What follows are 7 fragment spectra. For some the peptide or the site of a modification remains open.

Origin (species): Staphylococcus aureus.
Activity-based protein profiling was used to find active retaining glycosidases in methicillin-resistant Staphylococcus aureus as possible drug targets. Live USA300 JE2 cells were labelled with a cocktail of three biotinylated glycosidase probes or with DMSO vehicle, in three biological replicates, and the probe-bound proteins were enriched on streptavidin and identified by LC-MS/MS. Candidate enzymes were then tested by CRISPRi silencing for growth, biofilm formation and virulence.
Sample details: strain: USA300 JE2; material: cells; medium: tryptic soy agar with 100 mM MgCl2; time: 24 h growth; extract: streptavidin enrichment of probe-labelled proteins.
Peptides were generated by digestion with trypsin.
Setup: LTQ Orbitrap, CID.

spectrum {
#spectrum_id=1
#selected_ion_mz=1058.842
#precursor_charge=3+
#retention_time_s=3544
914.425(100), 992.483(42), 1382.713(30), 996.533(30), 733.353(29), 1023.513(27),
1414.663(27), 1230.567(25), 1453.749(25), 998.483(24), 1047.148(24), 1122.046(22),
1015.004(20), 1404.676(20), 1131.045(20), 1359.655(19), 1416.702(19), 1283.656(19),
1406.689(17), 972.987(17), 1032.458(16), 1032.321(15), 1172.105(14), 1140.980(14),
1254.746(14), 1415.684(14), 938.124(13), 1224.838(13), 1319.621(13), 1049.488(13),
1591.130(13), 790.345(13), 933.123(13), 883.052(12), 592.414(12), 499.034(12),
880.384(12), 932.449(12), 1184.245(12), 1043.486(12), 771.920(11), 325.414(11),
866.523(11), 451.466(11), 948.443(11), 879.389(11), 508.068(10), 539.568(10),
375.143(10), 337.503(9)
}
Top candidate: QAIDAGVDIIDTAVASM[Oxidation]SGLTSQPSANSLYY, probability 0.60
Fragment assignments: 914.425 = y8; 992.483 = y29³⁺; 996.533 = b10; 1230.567 = y11; 1283.656 = b13; 1382.713 = b14; 1453.749 = b15

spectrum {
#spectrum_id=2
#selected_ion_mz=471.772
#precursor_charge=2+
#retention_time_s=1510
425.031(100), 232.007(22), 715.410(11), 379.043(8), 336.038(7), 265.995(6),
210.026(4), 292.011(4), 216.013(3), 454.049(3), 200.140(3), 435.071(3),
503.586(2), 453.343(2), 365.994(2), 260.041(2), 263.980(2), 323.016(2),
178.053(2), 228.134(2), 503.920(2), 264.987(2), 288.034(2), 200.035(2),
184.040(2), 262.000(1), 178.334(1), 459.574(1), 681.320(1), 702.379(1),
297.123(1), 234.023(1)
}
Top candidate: unassigned

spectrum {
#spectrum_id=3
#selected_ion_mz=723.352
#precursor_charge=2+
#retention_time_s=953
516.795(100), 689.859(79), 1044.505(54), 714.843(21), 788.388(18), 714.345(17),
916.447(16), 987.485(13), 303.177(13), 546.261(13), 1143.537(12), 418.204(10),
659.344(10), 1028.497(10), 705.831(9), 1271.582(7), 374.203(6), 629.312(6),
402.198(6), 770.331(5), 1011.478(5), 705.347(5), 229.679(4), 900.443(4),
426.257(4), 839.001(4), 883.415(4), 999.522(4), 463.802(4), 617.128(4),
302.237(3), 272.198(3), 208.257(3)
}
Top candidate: TSNVGAQELQDQR, probability 0.99
Fragment assignments: 303.177 = y2; 374.203 = a4; 402.198 = b4; 418.204 = y3; 546.261 = y4; 629.312 = y11²⁺; 659.344 = y5; 714.345 = p-H2O²⁺; 714.843 = p-NH3²⁺; 770.331 = b8-NH3; 788.388 = y6; 883.415 = b9-NH3; 900.443 = b9; 916.447 = y7; 987.485 = y8; 1011.478 = b10-NH3; 1028.497 = b10; 1044.505 = y9; 1271.582 = b12

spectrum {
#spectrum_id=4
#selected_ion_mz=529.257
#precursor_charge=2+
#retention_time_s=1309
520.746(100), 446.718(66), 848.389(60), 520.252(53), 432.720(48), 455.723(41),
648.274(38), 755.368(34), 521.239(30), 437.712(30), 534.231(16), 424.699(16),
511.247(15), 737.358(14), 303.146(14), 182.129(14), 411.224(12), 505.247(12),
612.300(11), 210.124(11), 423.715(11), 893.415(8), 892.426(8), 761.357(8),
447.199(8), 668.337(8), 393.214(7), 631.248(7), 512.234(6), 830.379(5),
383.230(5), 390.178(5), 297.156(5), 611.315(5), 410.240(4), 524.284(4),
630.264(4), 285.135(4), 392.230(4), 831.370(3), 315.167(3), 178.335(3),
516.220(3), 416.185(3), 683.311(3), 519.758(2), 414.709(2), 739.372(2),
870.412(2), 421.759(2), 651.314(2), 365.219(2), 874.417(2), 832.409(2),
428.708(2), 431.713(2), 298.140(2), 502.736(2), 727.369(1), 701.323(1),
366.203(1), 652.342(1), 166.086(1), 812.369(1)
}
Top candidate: no confident match

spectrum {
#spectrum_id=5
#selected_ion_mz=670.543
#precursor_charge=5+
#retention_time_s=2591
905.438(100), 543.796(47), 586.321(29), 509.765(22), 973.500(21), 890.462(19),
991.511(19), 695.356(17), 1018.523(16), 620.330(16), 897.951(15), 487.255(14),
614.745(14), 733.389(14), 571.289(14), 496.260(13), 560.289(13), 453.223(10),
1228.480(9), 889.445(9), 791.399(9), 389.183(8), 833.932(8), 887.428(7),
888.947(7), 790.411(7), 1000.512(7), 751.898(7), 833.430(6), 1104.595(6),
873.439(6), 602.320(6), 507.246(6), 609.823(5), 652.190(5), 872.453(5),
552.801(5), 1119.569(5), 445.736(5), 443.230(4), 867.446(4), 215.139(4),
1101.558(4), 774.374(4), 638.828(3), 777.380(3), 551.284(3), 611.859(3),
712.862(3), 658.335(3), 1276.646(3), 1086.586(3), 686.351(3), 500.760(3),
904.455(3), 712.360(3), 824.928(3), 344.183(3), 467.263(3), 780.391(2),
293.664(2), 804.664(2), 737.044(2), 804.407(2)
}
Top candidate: no confident match

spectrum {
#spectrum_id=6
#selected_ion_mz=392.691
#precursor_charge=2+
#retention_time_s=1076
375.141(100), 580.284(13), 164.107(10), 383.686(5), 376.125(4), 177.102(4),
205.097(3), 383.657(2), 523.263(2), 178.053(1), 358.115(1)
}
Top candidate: GFGGGSFR, probability 0.75
Fragment assignments: 177.102 = a2; 205.097 = b2; 383.686 = p-H2O²⁺; 523.263 = y5; 580.284 = y6

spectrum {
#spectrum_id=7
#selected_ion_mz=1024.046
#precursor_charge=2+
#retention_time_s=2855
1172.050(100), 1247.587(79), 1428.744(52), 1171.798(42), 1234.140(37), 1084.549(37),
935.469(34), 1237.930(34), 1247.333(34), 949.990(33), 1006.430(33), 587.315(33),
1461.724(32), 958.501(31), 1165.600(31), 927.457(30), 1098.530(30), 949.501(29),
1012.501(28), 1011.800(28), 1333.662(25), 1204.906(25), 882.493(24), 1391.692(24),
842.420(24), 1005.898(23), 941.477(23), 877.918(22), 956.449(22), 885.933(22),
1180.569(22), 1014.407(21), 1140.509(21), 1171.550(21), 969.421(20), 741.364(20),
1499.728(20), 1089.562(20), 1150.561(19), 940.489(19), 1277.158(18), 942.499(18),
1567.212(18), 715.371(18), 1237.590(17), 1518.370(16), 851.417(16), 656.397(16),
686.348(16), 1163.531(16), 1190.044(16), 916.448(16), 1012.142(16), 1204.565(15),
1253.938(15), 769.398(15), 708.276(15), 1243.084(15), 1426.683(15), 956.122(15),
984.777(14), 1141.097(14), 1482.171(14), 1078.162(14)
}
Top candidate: FLHSLDNLGPAPEPNLTVL, probability 0.60
Fragment assignments: 656.397 = y6; 882.493 = y8; 940.489 = b8; 949.501 = b18-H2O²⁺; 949.990 = b18-NH3²⁺; 958.501 = b18²⁺; 1165.600 = b11; 1391.692 = b13